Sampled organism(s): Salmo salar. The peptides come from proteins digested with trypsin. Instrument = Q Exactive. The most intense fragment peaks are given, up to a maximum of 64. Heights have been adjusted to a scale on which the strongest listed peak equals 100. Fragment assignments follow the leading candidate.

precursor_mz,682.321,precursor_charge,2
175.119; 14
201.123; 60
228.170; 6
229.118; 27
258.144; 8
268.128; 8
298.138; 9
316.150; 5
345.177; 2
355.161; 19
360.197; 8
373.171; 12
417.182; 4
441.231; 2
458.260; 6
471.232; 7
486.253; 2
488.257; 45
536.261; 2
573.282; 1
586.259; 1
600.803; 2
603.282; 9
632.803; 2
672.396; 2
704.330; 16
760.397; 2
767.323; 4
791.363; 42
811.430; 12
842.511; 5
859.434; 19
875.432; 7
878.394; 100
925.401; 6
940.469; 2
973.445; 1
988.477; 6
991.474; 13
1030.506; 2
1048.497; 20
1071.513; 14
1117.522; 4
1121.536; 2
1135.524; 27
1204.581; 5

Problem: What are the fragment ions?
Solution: 175.119 is y1 +R | 360.197 is y3 +GQ | 488.257 is y4 +Q | 603.282 is y5 +D | 704.330 is y6 +T | 791.363 is y7 +S | 878.394 is y8 +S | 991.474 is y9 +L | 1048.497 is y10 +G | 1135.524 is y11 +S | 229.118 is b2 +DL | 316.150 is b3 +S | 373.171 is b4 +G | 486.253 is b5 +L | 573.282 is b6 +S | 471.232 is y4-NH3 | 586.259 is y5-NH3 | 1117.522 is y11-H2O | 298.138 is b3-H2O | 355.161 is b4-H2O | 201.123 is a2 | 345.177 is a4 | 458.260 is a5 | 258.144 is int. LSG

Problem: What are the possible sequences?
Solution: DLSGLSSTDQGQR 0.90

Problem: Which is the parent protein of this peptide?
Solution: Apolipoprotein B-100 (apoba, A0A1S3SQ44), residues 319 to 331.

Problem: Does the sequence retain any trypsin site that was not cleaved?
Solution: None.